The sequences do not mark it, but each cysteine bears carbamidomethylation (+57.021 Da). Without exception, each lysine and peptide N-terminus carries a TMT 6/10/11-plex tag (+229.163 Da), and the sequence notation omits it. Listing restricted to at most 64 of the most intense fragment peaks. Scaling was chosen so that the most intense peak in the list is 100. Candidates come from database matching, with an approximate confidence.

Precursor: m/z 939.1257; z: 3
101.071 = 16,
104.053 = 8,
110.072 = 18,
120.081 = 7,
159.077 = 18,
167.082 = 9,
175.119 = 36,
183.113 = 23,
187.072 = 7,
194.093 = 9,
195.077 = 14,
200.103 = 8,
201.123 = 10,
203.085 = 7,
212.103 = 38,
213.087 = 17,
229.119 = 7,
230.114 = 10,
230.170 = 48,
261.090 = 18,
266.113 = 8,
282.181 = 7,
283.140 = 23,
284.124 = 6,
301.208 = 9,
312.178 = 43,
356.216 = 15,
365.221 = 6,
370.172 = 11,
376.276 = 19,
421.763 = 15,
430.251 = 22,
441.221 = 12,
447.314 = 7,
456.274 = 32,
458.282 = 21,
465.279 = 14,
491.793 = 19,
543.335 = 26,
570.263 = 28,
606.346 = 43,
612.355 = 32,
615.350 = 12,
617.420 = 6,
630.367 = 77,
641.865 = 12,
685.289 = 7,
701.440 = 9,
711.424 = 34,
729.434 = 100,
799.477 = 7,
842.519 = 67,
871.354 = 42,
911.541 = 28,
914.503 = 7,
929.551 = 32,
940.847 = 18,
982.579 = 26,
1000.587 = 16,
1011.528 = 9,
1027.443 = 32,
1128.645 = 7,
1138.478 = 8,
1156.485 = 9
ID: AELSVLSAQTAMEVEGVGEDEEHR, 0.99
Modified residues: only the fixed ones; Theoretical neutral mass: 2814.3545 Da; Precursor error: +0.3 ppm; Cleavages seen: 17 of 23; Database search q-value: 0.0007; Species: Mus musculus; Neutral mass: 2814.355 Da; Order not fixed by the main ion series: T10-V14, G16-V17, G18-E19
Fragment assignments: 101.071 imm(Q), 104.053 imm(M), 110.072 imm(H), 159.077 internal SA, 175.119 y(1), 183.113 internal LS-H2O, 187.072 internal EG, 200.103 internal AQ, 201.123 internal LS, 203.085 internal AM, 212.103 internal QT-H2O, 229.119 internal EV, 230.114 internal QT, 230.170 tag ion, 261.090 internal ME, 301.208 b(1), 312.178 y(2), 430.251 b(2), 441.221 y(3), 543.335 b(3), 570.263 y(4), 612.355 b(4)-H2O, 630.367 b(4), 685.289 y(5), 701.440 a(5), 711.424 b(5)-H2O, 729.434 b(5), 842.519 b(6), 871.354 y(7), 911.541 b(7)-H2O, 929.551 b(7), 982.579 b(8)-H2O, 1000.587 b(8), 1027.443 y(9), 1128.645 b(9), 1138.478 y(10)-H2O, 1156.485 y(10)

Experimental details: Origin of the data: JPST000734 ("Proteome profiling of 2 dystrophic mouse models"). The biological source of the sample is Mus musculus. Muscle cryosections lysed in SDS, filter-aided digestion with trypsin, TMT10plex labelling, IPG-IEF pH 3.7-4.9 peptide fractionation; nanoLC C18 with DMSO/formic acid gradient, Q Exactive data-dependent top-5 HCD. Conditions of this sample: strain: C57BL/6 background; material: tibialis anterior muscle; health: mixed: healthy and Duchenne muscular dystrophy models; time: 80 weeks of age; multiplexed genotypes: wild type, mdx, mdx52 (3 mice each); fraction: IEF fraction 20. Proteins were proteolysed with trypsin. Fragmentation: HCD; instrument: Q Exactive.